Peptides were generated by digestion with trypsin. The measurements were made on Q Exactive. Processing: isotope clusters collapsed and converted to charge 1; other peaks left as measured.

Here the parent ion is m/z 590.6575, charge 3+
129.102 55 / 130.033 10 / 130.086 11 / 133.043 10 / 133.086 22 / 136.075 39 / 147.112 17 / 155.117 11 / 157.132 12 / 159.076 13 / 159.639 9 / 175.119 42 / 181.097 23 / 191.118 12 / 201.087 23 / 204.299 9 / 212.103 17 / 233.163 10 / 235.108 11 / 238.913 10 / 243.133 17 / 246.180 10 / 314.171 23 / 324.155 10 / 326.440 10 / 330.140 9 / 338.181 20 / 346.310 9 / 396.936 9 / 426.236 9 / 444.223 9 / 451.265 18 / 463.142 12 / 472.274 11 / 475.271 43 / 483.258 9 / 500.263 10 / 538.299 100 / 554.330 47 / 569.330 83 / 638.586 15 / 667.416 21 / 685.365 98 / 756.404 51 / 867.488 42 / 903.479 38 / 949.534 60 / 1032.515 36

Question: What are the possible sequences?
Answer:
* KITPNLAEFAFSLYR (prob. 0.99)

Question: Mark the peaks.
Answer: {"y1": 175.119, "y2": 338.181, "y3": 451.265, "y4": 538.299, "y5": 685.365, "y6": 756.404, "y7": 903.479, "y8": 1032.515, "b5": 554.330, "b6": 667.416, "b8": 867.488, "internal AE": 201.087, "internal PN": 212.103, "internal FS": 235.108, "internal LAE": 314.171, "internal ITPN": 426.236, "imm(Y)": 136.075}